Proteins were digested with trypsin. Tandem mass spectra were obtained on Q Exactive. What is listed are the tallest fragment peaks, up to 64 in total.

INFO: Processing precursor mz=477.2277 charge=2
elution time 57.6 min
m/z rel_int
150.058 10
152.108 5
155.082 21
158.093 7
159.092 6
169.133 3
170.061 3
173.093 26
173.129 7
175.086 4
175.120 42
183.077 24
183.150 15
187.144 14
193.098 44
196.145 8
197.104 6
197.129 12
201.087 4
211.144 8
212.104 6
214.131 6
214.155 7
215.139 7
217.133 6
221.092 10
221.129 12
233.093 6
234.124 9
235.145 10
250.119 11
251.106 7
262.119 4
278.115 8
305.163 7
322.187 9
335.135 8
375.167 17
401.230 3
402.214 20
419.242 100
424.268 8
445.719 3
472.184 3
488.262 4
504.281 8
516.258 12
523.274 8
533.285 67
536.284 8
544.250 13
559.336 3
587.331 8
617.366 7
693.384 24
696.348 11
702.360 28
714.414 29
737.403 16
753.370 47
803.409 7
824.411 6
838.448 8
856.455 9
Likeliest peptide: EAGYNPFR
Reliability: near certain
Other contenders: none found
Monoisotopic mass: 952.4403 Da
Mass error: +0.6 ppm
Intensity explained: 56%
Bond coverage: 7 of 7
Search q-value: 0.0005
Source protein: Uncharacterized protein (THAPSDRAFT_25744, B8CFP6)
Residues: 246-253
Order not fixed by the main ion series: none
Labelled peaks: 175.120 y1 | 322.187 y2 | 419.242 y3 | 533.285 y4 | 696.348 y5 | 753.370 y6 | 824.411 y7 | 201.087 b2 | 158.093 y1-NH3 | 305.163 y2-NH3 | 401.230 y3-H2O | 402.214 y3-NH3 | 516.258 y4-NH3 | 183.077 b2-H2O | 173.093 a2 | 193.098 int(GY-CO) | 212.104 int(NP) | 221.092 int(GY) | 250.119 int(YN-CO) | 278.115 int(YN) | 335.135 int(GYN) | 375.167 int(YNP)